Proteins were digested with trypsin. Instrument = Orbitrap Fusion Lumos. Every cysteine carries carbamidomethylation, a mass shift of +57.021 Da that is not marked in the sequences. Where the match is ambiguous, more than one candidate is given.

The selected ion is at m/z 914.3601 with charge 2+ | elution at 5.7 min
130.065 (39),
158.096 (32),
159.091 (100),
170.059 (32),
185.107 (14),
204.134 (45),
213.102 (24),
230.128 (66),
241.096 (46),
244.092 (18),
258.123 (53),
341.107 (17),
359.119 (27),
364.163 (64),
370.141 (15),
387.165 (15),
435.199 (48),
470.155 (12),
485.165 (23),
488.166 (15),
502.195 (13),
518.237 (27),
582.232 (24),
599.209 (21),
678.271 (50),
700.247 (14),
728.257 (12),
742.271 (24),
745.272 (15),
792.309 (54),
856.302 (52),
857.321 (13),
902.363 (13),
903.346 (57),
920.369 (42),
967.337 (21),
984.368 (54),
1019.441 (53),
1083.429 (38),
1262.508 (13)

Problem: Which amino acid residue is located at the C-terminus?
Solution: Lysine, K.

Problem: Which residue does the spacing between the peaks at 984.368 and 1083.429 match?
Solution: The spacing comes out at 99.061. That corresponds to valine (V), residue mass 99.068.

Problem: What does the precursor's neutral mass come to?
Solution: It is 1826.706 Da, since (m/z − 1.00728) × 2 gives that value.

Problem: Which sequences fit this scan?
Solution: WAEDNEVQNCM(ox)ACGK
Estimated probability: 0.99
Other possibilities: none

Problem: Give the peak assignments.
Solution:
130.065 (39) [n/a],
158.096 (32) [n/a],
159.091 (100) [immonium W],
170.059 (32) [n/a],
185.107 (14) [n/a],
204.134 (45) [y2],
213.102 (24) [n/a],
230.128 (66) [a2],
241.096 (46) [n/a],
244.092 (18) [internal NE],
258.123 (53) [b2],
341.107 (17) [internal EDN-H2O],
359.119 (27) [internal EDN],
364.163 (64) [y3],
370.141 (15) [n/a],
387.165 (15) [b3],
435.199 (48) [y4],
470.155 (12) [n/a],
485.165 (23) [n/a],
488.166 (15) [n/a],
502.195 (13) [b4],
518.237 (27) [y5-CH4SO],
582.232 (24) [y5],
599.209 (21) [b5-NH3],
678.271 (50) [y6-CH4SO],
700.247 (14) [n/a],
728.257 (12) [b6-NH3],
742.271 (24) [y6],
745.272 (15) [b6],
792.309 (54) [y7-CH4SO],
856.302 (52) [y7],
857.321 (13) [n/a],
902.363 (13) [n/a],
903.346 (57) [n/a],
920.369 (42) [y8-CH4SO],
967.337 (21) [y8-NH3],
984.368 (54) [y8],
1019.441 (53) [y9-CH4SO],
1083.429 (38) [y9],
1262.508 (13) [n/a]

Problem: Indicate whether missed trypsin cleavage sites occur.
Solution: No site was missed.

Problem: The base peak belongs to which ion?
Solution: You are looking at immonium W at m/z 159.091, which corresponds to the immonium ion of tryptophan.

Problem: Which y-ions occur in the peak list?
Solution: y2, y3, y4, y5, y6, y7, y8 and y9.

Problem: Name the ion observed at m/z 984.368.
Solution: The peak at m/z 984.368 belongs to y8, i.e. the last 8 residues (QNCMACGK), charge 1+.